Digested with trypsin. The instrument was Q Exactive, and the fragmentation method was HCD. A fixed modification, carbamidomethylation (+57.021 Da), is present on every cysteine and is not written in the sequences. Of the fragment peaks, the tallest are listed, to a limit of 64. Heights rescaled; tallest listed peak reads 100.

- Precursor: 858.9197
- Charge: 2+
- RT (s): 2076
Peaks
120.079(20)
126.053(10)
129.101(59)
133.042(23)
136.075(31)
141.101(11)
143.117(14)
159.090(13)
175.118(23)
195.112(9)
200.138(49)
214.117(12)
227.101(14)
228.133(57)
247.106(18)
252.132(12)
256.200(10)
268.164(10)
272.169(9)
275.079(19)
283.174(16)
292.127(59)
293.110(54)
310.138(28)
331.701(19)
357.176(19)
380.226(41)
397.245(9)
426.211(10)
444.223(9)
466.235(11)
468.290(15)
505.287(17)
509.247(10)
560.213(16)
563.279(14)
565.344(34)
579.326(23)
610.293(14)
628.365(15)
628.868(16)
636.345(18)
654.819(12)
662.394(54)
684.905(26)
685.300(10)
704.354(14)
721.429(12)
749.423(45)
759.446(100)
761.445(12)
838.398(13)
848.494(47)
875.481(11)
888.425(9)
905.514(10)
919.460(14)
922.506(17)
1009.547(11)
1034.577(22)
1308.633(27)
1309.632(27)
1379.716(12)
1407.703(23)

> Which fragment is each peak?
{"y_2": 310.138, "b_4": 466.235, "b_5": 579.326, "b_6": 636.345, "b_7": 749.423, "b_8": 848.494, "b_9": 905.514, "b_10": 1034.577, "b_12": 1308.633, "b_12^2+": 654.819, "b_13": 1407.703, "b_13^2+": 704.354, "y_2-H2O": 292.127, "y_2-NH3": 293.110, "a_7": 721.429, "imm. C(cam)": 133.042, "imm. Y": 136.075, "b_12 M+1": 1309.632}

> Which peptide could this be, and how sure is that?
1) VTQHLGIVGECNVQY, very strong

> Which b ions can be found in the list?
b4, b5, b6, b7, b8, b9, b10, b12 and b13.

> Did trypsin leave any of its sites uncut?
There are none.

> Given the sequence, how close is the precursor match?
The calculated m/z is 858.9223, so the error is -3.1 ppm.